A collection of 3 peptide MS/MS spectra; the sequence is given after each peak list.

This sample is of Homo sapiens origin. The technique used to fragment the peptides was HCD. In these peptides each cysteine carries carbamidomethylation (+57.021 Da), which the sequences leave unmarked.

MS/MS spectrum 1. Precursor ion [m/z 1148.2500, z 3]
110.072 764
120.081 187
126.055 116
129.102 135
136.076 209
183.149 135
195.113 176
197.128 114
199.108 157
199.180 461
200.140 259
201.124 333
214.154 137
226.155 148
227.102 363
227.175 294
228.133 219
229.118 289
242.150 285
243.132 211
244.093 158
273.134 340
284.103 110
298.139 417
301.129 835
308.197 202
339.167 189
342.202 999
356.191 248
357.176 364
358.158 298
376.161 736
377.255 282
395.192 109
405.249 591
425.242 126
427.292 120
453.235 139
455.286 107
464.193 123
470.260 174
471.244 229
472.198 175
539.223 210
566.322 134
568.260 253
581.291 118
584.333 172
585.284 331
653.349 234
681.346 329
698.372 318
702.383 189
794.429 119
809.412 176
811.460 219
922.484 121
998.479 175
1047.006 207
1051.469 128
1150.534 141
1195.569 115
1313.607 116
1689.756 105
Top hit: LLDLENIQIPEAPPPIPKEPSSYDFVYHYG selected as M+1
Confidence: fairly confident, 90%
Modified residues: none; Theoretical neutral mass: 3440.7180 Da; Intensity explained: 56%; Protein's organism: Homo sapiens
Fragment annotation: b3 = 342.202; imm. H = 110.072; y3 = 376.161; internal PPPI = 405.249; a2 = 199.180; internal PEA = 298.139; internal LEN = 357.176; b6-NH3 = 681.346; b6 = 698.372; internal DLE = 358.158; b2 = 227.175; internal NIQ = 356.191; internal LDLE = 471.244; b7 = 811.460; y4 = 539.223; imm. Y = 136.076; y18²⁺ = 1047.006; internal PPI = 308.197; internal LEN-H2O = 339.167; imm. F = 120.081; y17²⁺ = 998.479; internal LENI = 470.260; b5 = 584.333; b5-H2O = 566.322; internal YHY = 464.193; b8-NH3 = 922.484; a4 = 427.292; b7-NH3 = 794.429; y21²⁺ = 1195.569; internal PEAP = 395.192; b4 = 455.286

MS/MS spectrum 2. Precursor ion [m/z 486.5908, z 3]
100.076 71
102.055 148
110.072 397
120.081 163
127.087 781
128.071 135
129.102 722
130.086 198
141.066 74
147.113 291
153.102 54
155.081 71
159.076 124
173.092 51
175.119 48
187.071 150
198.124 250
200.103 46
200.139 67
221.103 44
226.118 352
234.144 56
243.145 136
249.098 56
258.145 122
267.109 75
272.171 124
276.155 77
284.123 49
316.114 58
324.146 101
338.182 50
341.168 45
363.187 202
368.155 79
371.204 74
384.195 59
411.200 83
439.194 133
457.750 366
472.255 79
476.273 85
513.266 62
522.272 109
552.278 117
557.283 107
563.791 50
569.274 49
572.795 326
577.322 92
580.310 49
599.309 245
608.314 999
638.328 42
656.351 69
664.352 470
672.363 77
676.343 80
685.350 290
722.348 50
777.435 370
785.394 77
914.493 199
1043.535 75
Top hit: (carb)-AKATEHLSTLSEK
Confidence: confident, 98%
Modified residues: carbamylation on the N-terminus; Theoretical neutral mass: 1456.7522 Da; Intensity explained: 65%; Protein's organism: Homo sapiens
Fragment annotation: y11²⁺ = 608.314; y1-H2O = 129.102; y6 = 664.352; imm. H = 110.072; y7 = 777.435; y8²⁺ = 457.750; b2-NH3 = 226.118; y10²⁺ = 572.795; y1 = 147.113; y11-H2O²⁺ = 599.309; y3 = 363.187; y8 = 914.493; y1-NH3 = 130.086; imm. E = 102.055; b2 = 243.145; internal ATEH = 439.194; y2-H2O = 258.145; y9²⁺ = 522.272; y5 = 577.322; y4 = 476.273; internal TEH = 368.155; y2 = 276.155; y12²⁺ = 672.363; y9 = 1043.535; internal EH = 267.109; internal KA = 200.139; y9-H2O²⁺ = 513.266; internal EH-H2O = 249.098; y3-H2O²⁺ = 173.092; internal HLS = 338.182; y10-H2O²⁺ = 563.791; b6²⁺ = 341.168

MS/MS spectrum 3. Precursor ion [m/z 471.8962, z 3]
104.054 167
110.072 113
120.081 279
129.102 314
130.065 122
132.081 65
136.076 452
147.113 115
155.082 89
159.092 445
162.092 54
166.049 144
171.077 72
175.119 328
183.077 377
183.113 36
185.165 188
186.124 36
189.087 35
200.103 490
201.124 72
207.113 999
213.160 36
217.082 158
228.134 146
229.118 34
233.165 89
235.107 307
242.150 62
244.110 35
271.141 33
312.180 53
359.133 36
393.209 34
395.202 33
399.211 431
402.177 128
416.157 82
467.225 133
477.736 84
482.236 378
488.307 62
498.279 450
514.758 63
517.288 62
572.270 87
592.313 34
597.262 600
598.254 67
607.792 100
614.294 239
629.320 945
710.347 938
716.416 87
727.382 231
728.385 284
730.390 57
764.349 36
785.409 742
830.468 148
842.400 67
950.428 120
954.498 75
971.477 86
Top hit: AQAN(deam)GWGVMVSHR
Confidence: confident, 99%
Modified residues: deamidation on N4; Theoretical neutral mass: 1412.6619 Da; Intensity explained: 42%; Protein's organism: Homo sapiens
Fragment annotation: y5 = 629.320; y7 = 785.409; b2 = 200.103; y4 = 498.279; imm. W = 159.092; y3 = 399.211; b2-NH3 = 183.077; y1 = 175.119; y6 = 728.385; imm. M = 104.054; imm. H = 110.072; y11²⁺ = 607.792; y10²⁺ = 572.270; y8-NH3²⁺ = 477.736; internal N(deam)GWG = 416.157; y9²⁺ = 514.758; y2 = 312.180; internal N(deam)GW = 359.133; internal GW = 244.110; y7²⁺ = 393.209; b3 = 271.141